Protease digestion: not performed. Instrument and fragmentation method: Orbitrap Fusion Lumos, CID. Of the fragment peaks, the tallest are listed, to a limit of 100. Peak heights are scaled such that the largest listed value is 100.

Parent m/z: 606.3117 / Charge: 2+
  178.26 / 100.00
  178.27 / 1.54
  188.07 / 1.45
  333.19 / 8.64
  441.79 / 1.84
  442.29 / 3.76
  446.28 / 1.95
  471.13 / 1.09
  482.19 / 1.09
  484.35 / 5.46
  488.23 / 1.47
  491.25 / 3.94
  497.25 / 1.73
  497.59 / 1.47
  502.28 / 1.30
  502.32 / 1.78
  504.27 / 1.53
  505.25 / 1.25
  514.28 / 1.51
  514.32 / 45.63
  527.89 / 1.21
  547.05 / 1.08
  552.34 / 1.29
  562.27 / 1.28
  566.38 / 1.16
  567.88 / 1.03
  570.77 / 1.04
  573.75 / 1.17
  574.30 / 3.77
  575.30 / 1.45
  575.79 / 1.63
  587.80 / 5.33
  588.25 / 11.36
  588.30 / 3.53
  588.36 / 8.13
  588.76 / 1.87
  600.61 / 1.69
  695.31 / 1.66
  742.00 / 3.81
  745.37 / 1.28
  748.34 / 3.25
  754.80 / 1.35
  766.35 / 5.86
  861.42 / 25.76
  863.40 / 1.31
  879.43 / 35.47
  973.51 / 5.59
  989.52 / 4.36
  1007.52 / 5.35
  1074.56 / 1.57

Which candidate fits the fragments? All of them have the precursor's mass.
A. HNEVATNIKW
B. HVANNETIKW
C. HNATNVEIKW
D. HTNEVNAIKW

Candidate D: HTNEVNAIKW. Per candidate, the matched b and y ions number 7 for A, 7 for B, 7 for C and 10 for D.

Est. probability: 0.99
Marked peaks: 333.19 is y2 | 446.28 is y3 | 482.19 is b4 | 504.27 is b9^2+ | 695.31 is b6 | 748.34 is b7-H2O | 766.35 is b7 | 861.42 is b8-H2O | 879.43 is b8 | 973.51 is y8 | 989.52 is b9-H2O | 1007.52 is b9 | 1074.56 is y9